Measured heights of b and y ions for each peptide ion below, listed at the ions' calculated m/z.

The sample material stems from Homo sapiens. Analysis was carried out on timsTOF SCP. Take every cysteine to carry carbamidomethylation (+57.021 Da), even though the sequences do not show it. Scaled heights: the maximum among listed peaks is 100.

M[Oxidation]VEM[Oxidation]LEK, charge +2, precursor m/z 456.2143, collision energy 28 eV
247.111 (43) [b2] 276.155 (34) [y2]
376.154 (27) [b3] 389.239 (32) [y3]
523.189 (26) [b4] 536.275 (30) [y4]
636.273 (39) [b5] 665.317 (100) [y5]
764.386 (18) [y6] 765.316 (21) [b6]

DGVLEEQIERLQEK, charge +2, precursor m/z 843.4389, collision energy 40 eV
385.208 (74) [b4] 404.214 (95) [y3]
514.251 (72) [b5] 517.298 (58) [y4]
643.293 (100) [b6] 673.399 (40) [y5]
915.526 (58) [y7] 1043.584 (50) [y8]

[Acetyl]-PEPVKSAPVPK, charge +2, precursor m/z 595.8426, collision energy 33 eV
244.166 (100) [y2] 440.287 (30) [y4]
465.234 (54) [b4] 511.324 (77) [y5]
593.329 (71) [b5] 598.356 (69) [y6]
680.361 (92) [b6] 751.398 (35) [b7]
848.451 (41) [b8] 947.520 (34) [b9]

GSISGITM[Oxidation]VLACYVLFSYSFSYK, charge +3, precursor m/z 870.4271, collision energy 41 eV
258.145 (68) [b3] 345.177 (84) [b4]
402.198 (40) [b5] 544.277 (100) [y4]
616.330 (48) [b7] 702.348 (20) [y11(2+)]
817.882 (55) [y13(2+)] 862.434 (34) [b9]
881.404 (48) [y7] 975.518 (32) [b10]
1104.541 (28) [y18(2+)] 1176.568 (60) [y20(2+)]
1206.586 (57) [b12]

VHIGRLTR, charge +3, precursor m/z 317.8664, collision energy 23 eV
276.167 (66) [y2] 358.232 (100) [y6(2+)]
389.240 (59) [b7(2+)] 389.251 (66) [y3]
407.240 (72) [b4] 426.762 (88) [y7(2+)]
545.352 (16) [y4] 602.373 (68) [y5]
715.457 (91) [y6]

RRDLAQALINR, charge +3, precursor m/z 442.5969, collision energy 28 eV
271.164 (59) [b4(2+)] 289.162 (59) [y2]
306.682 (56) [b5(2+)] 370.712 (100) [b6(2+)]
402.246 (97) [y3] 406.230 (42) [b7(2+)]
462.772 (65) [b8(2+)] 515.330 (58) [y4]
519.314 (54) [b9(2+)] 576.336 (62) [b10(2+)]
585.341 (23) [y10(2+)] 586.367 (5) [y5]
612.358 (32) [b5] 714.426 (45) [y6]
740.416 (76) [b6] 785.463 (52) [y7]
811.453 (31) [b7] 898.547 (38) [y8]
924.537 (6) [b8]

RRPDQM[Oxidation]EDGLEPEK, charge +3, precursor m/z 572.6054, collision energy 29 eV
263.148 (100) [b4(2+)] 313.210 (65) [b2]
327.178 (55) [b5(2+)] 373.208 (78) [y3]
522.730 (95) [b8(2+)] 525.289 (93) [b4]
551.241 (88) [b9(2+)] 607.783 (19) [b10(2+)]
672.304 (93) [b11(2+)] 672.356 (50) [y6]
785.352 (63) [b13(2+)] 787.383 (73) [y7]
916.426 (77) [y8] 1101.474 (52) [b9]
1440.654 (8) [b12]

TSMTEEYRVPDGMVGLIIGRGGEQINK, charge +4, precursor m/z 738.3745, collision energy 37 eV
261.156 (48) [y2] 320.127 (69) [b3]
374.240 (30) [y3] 421.175 (48) [b4]
499.716 (26) [b8(2+)] 502.298 (63) [y4]
536.299 (85) [y10(2+)] 549.250 (32) [b9(2+)]
649.383 (74) [y12(2+)] 677.894 (100) [y13(2+)]
727.428 (78) [y14(2+)] 821.459 (94) [y16(2+)]
901.485 (61) [y8] 927.499 (74) [y18(2+)]
958.506 (65) [y9] 1097.493 (47) [b9]
1184.675 (64) [y11]

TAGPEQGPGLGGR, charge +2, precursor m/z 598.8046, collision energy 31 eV
230.114 (29) [b3] 232.140 (21) [y2]
289.162 (33) [y3] 327.166 (14) [b4]
402.246 (20) [y4] 456.209 (24) [b5]
459.267 (22) [y5] 556.320 (100) [y6]
584.267 (36) [b6] 613.342 (79) [y7]
641.289 (43) [b7] 738.342 (5) [b8]
741.400 (51) [y8] 795.363 (26) [b9]
870.443 (34) [y9] 908.447 (15) [b10]
965.469 (33) [b11] 967.496 (15) [y10]
1022.490 (3) [b12] 1024.517 (23) [y11]
1095.554 (11) [y12]

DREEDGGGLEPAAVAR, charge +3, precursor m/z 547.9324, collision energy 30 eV
246.156 (13) [y2] 292.679 (44) [y6(2+)]
345.224 (25) [y3] 351.638 (14) [b6(2+)]
380.149 (18) [b7(2+)] 401.178 (17) [b3]
408.660 (23) [b8(2+)] 416.262 (21) [y4]
487.299 (35) [y5] 530.221 (7) [b4]
584.352 (100) [y6] 645.247 (4) [b5]
702.269 (9) [b6] 713.394 (25) [y7]
759.290 (39) [b7] 816.312 (53) [b8]
826.478 (9) [y8] 929.396 (28) [b9]
940.521 (9) [y10] 1058.438 (11) [b10]

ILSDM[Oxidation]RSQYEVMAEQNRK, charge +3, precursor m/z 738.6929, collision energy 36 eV
417.257 (58) [y3] 474.234 (100) [b8(2+)]
545.315 (50) [y4] 620.287 (56) [b10(2+)]
669.822 (76) [b11(2+)] 674.358 (54) [y5]
745.395 (43) [y6] 835.382 (99) [b14(2+)]
876.436 (68) [y7] 975.504 (23) [y8]
1050.994 (60) [y17(2+)] 1104.547 (69) [y9]
1267.610 (20) [y10]